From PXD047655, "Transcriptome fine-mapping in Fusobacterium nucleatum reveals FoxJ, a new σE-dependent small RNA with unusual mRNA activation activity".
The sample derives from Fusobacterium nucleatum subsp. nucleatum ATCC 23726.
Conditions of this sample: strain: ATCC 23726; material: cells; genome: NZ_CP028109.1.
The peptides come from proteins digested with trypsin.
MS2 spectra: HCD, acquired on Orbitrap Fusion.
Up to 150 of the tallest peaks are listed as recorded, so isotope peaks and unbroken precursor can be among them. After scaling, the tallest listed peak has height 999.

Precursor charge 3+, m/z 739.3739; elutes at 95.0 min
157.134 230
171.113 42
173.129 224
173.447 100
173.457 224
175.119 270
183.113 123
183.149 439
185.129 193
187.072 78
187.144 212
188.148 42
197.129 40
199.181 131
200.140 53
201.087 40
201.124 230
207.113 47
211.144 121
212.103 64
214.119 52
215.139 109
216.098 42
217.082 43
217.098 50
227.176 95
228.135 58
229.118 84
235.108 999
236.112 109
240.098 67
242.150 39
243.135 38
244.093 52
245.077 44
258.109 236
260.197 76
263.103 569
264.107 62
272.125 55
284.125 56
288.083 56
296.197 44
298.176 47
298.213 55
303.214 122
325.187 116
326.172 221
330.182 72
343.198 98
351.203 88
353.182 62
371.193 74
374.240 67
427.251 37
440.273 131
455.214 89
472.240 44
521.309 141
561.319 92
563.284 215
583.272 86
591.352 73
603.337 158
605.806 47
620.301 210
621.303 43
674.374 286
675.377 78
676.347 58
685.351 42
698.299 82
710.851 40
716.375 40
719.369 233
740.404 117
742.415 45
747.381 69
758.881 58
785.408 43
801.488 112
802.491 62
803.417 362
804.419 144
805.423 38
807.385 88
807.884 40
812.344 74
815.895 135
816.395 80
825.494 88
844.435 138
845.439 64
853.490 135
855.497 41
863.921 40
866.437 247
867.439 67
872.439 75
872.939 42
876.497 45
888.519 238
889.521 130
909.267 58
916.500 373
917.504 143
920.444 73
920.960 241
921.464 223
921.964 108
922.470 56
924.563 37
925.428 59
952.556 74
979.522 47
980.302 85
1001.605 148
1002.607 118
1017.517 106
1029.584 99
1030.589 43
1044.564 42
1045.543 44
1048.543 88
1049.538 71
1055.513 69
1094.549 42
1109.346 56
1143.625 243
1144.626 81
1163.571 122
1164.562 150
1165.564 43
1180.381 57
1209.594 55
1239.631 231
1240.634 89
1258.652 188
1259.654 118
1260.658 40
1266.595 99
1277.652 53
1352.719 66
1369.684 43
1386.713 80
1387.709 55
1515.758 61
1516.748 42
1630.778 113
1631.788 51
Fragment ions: 175.119 [y1] | 235.108 [a2] | 236.112 [a2 iso1] | 263.103 [b2] | 264.107 [b2 iso1] | 303.214 [y2] | 326.172 [int(PID)] | 440.273 [y3] | 455.214 [int(PIDE)] | 583.272 [int(PIDEQ)] | 603.337 [y4] | 674.374 [y5] | 675.377 [y5 iso1] | 685.351 [y11-NH3^2+] | 698.299 [int(PIDEQD)] | 785.408 [y6-H2O] | 803.417 [y6] | 804.419 [y6 iso1] | 805.423 [y6 iso2] | 807.385 [y13-NH3^2+] | 807.884 [y13-NH3^2+ iso1] | 815.895 [y13^2+] | 816.395 [y13^2+ iso1] | 863.921 [y14-NH3^2+] | 872.439 [y14^2+] | 872.939 [y14^2+ iso1] | 916.500 [y7] | 917.504 [y7 iso1] | 920.960 [y15^2+] | 921.464 [y15^2+ iso1] | 921.964 [y15^2+ iso2] | 922.470 [y15^2+ iso3] | 1029.584 [y8] | 1030.589 [y8 iso1] | 1143.625 [y9] | 1144.626 [y9 iso1] | 1258.652 [y10] | 1259.654 [y10 iso1] | 1260.658 [y10 iso2] | 1369.684 [y11-NH3] | 1386.713 [y11] | 1387.709 [y11 iso1] | 1515.758 [y12] | 1630.778 [y13] | 1631.788 [y13 iso1]
Likeliest peptide: DFIPIDEQDNLLEAYHKR
Estimated confidence: 0.99
Molecular formula: C99H150N26O32; Bonds covered: 16 of 17; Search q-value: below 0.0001; Protein match: Proline iminopeptidase (pip, D5RBI7); Protein positions: 144-161; Observed mass: 2215.100 Da; Residues the ladder does not order: D1-F2